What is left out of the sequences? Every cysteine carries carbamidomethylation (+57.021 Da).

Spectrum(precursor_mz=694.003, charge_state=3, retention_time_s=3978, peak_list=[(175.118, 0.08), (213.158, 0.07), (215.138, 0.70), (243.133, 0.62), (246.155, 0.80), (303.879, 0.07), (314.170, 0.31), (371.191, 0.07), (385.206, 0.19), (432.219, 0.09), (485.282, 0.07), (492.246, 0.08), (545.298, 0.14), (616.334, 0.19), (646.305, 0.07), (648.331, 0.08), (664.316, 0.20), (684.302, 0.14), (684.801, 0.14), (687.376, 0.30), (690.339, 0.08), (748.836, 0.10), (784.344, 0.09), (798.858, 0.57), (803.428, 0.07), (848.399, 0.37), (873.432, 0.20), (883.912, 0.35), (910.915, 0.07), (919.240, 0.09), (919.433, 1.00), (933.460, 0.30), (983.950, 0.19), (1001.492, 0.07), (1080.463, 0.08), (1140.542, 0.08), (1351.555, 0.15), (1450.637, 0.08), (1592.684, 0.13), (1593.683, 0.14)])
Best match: LEAAVTQSEQQGEAALADAR with a sodium ion in place of a proton (+21.982 Da); the site is not settled (prob. 90%)
Fragment annotation:
m/z 175.118: y1
m/z 215.138: a2
m/z 243.133: b2
m/z 246.155: y2
m/z 314.170: b3
m/z 371.191: internal EAAV
m/z 385.206: b4
m/z 432.219: y4
m/z 492.246: y10-H2O^2+
m/z 545.298: y5
m/z 616.334: y6
m/z 684.302: y13^2+
m/z 684.801: y13^2+ isotope
m/z 687.376: y7
m/z 798.858: y15^2+
m/z 848.399: y16^2+
m/z 873.432: y9
m/z 883.912: y17^2+
m/z 910.915: y18-NH3^2+
m/z 919.433: y18^2+
m/z 983.950: y19^2+
m/z 1001.492: y10

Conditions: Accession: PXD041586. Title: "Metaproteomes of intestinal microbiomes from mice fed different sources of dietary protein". The sample: strain: C57BL/6J; material: feces; treatment: 20% casein protein diet. The sample was digested using trypsin. Run on Q Exactive HF, fragmented with HCD.